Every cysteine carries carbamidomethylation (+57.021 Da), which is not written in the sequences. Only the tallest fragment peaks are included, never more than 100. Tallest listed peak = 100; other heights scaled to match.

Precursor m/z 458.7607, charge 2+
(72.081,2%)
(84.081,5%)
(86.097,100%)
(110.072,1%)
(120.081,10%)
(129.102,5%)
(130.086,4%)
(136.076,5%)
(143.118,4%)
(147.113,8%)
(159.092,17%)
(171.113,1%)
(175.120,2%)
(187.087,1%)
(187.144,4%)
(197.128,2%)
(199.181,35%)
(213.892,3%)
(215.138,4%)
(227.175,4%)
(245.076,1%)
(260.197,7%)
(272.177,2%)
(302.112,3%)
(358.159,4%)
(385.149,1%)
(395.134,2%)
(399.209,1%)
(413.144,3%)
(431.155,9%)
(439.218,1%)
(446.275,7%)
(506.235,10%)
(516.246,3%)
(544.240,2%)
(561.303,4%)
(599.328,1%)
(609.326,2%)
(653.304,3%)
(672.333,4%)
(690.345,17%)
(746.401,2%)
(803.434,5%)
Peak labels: y1 (147.11) | y2 (260.20) | y3 (446.28) | y4 (561.30) | y5 (690.35) | y6 (803.43) | b2 (227.18) | y1-18 (129.10) | y1-17 (130.09) | y5-18 (672.33) | a2 (199.18) | int ED (245.08) | int DW (302.11) | int IED (358.16) | int EDW-18 (413.14) | int EDW (431.16) | int IEDW (544.24) | immonium K-17 (84.08) | immonium L/I (86.10) | immonium W (159.09)
First choice: LIEDWLK (prob. 99%)
Modified residues: none | Chemical formula: C44H69N9O12 | Error: +0.3 ppm | Bond coverage: 6 of 6 | Observed mass: 915.507 Da

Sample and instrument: In terms of species, the sample is from Dreissena polymorpha. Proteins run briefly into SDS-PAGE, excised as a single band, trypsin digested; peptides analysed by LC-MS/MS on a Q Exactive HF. Protein cleavage by trypsin.